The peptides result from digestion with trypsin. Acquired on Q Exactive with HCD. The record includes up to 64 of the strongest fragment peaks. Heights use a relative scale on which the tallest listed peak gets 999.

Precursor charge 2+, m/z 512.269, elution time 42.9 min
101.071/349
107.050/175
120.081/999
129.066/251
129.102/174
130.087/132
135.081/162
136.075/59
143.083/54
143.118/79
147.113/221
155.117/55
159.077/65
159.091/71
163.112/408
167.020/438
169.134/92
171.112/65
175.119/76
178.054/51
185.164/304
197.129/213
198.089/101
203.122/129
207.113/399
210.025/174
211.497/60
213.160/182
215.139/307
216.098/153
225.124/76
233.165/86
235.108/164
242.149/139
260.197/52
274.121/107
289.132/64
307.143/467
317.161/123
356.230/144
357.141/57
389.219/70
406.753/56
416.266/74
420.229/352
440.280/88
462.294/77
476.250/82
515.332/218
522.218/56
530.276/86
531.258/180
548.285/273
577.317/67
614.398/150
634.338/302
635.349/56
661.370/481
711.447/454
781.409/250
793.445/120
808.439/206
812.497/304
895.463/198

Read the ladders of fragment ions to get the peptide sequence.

The neutral mass calculated from the precursor m/z 512.269 and charge 2+ is 1022.523 Da.

y ladder (C-terminus first), start = water + proton (19.018):
y1 147.113: +128.095 = K
y2 307.143: +160.030 = C(+57.02)
y3 420.229: +113.086 = L/I
y4 548.285: +128.056 = Q
y5 661.370: +113.085 = L/I
y6 808.439: +147.069 = F
y7 895.463: +87.024 = S
Step from the final y ion to the whole peptide (MH+): 128.07 = possibly Q, or A + G

b series read N-terminus first; origin at a proton (1.007):
b 129.066: +128.059 = possibly Q, or A + G
b 216.098: +87.032 = S
b 476.250: +260.152 = possibly F + L/I

Result: [gap 128.059]SFLQLC(cam)K, incomplete where a mass is shown. Any L could be I.

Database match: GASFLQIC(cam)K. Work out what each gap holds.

Gap 128.059 -> GA (128.059)
The whole peptide comes to 1022.522 Da, against 1022.523 measured.

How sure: almost certain
Marked peaks: 147.11: y1 | 307.14: y2 | 420.23: y3 | 548.29: y4 | 661.37: y5 | 808.44: y6 | 895.46: y7 | 129.07: b2 | 216.10: b3 | 476.25: b5 | 129.10: y1-H2O | 130.09: y1-NH3 | 289.13: y2-H2O | 530.28: y4-H2O | 531.26: y4-NH3 | 198.09: b3-H2O | 101.07: a2 | 389.22: FLQ internal | 120.08: immonium F
Probably co-isolated: LVTPVVLQR/2 at m/z 512.83, with 175.12: y1 | 213.16: b2 | 515.33: y4 | 614.40: y5 | 711.45: y6 | 812.50: y7